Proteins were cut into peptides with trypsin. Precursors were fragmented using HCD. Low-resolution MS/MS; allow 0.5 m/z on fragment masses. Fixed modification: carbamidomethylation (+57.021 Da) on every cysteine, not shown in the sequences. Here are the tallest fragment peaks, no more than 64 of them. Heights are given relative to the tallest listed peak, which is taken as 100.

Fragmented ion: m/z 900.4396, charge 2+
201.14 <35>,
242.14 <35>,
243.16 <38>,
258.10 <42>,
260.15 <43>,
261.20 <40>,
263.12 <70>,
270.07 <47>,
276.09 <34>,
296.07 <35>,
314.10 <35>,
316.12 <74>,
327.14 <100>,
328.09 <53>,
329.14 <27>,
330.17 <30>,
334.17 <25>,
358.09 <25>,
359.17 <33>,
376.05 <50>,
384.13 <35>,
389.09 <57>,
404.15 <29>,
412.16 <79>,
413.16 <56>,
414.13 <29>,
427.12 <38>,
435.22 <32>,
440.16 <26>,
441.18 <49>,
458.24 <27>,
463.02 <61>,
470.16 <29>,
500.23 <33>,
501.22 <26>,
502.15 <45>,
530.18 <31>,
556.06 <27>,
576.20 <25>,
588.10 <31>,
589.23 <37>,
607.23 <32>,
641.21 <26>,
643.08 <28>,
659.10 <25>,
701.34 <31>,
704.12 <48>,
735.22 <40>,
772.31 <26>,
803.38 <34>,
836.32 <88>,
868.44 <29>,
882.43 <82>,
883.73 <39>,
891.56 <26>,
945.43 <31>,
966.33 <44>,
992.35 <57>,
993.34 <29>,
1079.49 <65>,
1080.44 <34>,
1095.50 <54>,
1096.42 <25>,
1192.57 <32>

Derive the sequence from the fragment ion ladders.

With m/z 900.4396 and charge 2+, the precursor has a neutral mass of 1798.865 Da.

y ladder, starting at 19.018 for water plus a proton, read from the C-terminus:
y2 276.09: +257.07 = a gap that fits A + W, or C(+57.02) + P, or E + K/Q, or R + T (order open)
y3 389.09: +113.00 = L/I
y4 502.15: +113.06 = L/I
y5 589.23: +87.08 = S
y6 704.12: +114.89 = D
y7 803.38: +99.26 = V
y8 966.33: +162.95 = Y
y9 1095.50: +129.17 = E
Gap from the last y ion to MH+: 704.37 = a stretch that the mass alone does not identify

b series, N-terminal residue first, counted from a proton (1.007):
b? 316.12: +315.11 = a gap that fits E + W (order open)
b? 463.02: +146.90 = tentatively F, or M(+15.99)
b? 576.20: +113.18 = L/I

Across the two ladders, b 576.20 to the complement of y 1095.50: 129.18 = E

Reading, N- to C-terminus: (315.11 Da)(146.90 Da)LEEYVDSLL(257.07 Da) (unresolved stretches are given as masses). Any L could be I.

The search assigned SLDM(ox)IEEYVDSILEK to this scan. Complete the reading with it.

315.11 Da is SLD, whose residues add up to 315.143.
146.90 Da is M(ox), whose residues add up to 147.035.
257.07 Da is EK, whose residues add up to 257.138.
Total: 1798.855 Da calculated, 1798.865 Da from the precursor.

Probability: 0.99
What each peak is: 316.12 b(3), 463.02 b(4), 389.09 y(3), 1095.50 y(9), 704.12 y(6), 502.15 y(4), 966.33 y(8), 589.23 y(5), 276.09 y(2), 803.38 y(7), 891.56 p-H2O^2, 576.20 b(5)